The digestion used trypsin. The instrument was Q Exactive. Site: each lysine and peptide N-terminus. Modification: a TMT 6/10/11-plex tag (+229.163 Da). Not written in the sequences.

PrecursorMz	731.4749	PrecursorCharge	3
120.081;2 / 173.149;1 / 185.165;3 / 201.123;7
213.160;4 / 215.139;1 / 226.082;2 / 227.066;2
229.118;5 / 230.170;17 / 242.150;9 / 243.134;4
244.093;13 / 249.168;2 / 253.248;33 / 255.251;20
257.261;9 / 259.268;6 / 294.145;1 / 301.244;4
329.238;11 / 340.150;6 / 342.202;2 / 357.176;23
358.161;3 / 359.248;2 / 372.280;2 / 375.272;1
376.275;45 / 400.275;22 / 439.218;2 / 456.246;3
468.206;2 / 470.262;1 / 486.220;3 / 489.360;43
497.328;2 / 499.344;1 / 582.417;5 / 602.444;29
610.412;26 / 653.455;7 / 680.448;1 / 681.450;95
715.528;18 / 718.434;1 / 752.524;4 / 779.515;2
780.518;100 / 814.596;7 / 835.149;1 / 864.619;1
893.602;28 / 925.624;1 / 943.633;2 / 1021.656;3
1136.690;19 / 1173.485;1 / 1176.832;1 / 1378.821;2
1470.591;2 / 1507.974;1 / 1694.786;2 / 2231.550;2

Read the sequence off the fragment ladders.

Charge 3+ and m/z 731.4749 put the neutral mass of the precursor at 2191.403 Da.

Start at 19.018 (water plus a proton) and follow the y series from the C-terminus:
y1 376.275: +357.257 = K(+229.16)
y2 489.360: +113.085 = L/I
y3 602.444: +113.084 = L/I
y4 715.528: +113.084 = L/I
y5 814.596: +99.068 = V
y6 943.633: +129.037 = E
Step from the final y ion to the whole peptide (MH+): 1248.78 = an unassigned stretch

The b series goes from the N-terminus, and its starting value is a proton (1.007):
b1 329.238: +328.231 = V with the terminal +229.16
b2 400.275: +71.037 = A
b3 497.328: +97.053 = P
b4 610.412: +113.084 = L/I
b5 681.450: +71.038 = A
b6 780.518: +99.068 = V
b7 893.602: +113.084 = L/I
b8 1021.656: +128.054 = Q
b9 1136.690: +115.034 = D
b11 1378.821: +242.131 = a gap that fits E + L/I (order open)

Across the two ladders, b 1136.690 to the complement of y 943.633: 113.09 = L/I

We match the spectrum to VAPLAVLQDLEVLLLK, calculated mass 2191.396 Da. Note that the steps do not separate L from I.

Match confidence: 0.99
Annotation:
185.165 int(VL-CO)
201.123 int(DL-CO)
213.160 int(VL)
215.139 int(LE-CO)
229.118 int(DL)
230.170 intact tag
242.150 int(LQ)
243.134 int(LE)
244.093 int(QD)
301.244 a1+
329.238 b1+
340.150 int(DLE-H2O)
342.202 int(LEV)
357.176 int(LQD)
358.161 int(DLE)
359.248 y1-NH3+
372.280 a2+
376.275 y1+
400.275 b2+
456.246 int(VLQD)
470.262 int(LQDL)
486.220 int(QDLE)
489.360 y2+
497.328 b3+
582.417 a4+
602.444 y3+
610.412 b4+
653.455 a5+
681.450 b5+
715.528 y4+
752.524 a6+
780.518 b6+
814.596 y5+
893.602 b7+
925.624 y6-H2O+
943.633 y6+
1021.656 b8+
1136.690 b9+
1378.821 b11+